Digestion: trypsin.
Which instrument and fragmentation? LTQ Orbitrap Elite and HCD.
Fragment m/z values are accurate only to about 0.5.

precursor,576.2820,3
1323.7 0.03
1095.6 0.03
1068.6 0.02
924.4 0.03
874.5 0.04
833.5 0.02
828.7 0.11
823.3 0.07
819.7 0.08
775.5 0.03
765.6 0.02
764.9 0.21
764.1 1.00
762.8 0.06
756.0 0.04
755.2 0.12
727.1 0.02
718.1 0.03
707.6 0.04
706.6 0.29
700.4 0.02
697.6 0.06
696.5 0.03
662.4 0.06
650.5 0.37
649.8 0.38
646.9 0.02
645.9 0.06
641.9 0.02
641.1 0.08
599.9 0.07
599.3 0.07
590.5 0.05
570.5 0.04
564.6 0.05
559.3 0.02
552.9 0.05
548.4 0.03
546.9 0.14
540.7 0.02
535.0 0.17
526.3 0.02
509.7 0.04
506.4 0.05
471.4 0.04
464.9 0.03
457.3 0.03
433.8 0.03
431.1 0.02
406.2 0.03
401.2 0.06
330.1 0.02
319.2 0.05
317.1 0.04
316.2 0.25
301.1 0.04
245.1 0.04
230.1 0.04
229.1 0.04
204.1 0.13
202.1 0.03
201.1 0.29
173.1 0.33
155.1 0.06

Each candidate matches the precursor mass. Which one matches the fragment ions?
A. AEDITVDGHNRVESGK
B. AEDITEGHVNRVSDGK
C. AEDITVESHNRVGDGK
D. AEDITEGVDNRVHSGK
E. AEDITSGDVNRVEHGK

(B)
Matches (b and y ions) = 10 for A, 16 for B, 11 for C, 13 for D and 9 for E.

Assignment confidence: firm, 99%
Ion assignments: 764.1 y14²⁺, 649.8 y12²⁺, 173.1 a2, 201.1 b2, 706.6 y13²⁺, 316.2 b3, 535.0 y10²⁺, 546.9 y15-H2O³⁺, 204.1 y2, 755.2 y14-H2O²⁺, 828.7 y15²⁺, 599.3 y11²⁺, 506.4 y9²⁺, 319.2 y3, 874.5 y8, 301.1 y3-H2O, 406.2 y4, 775.5 y7, 1068.6 y10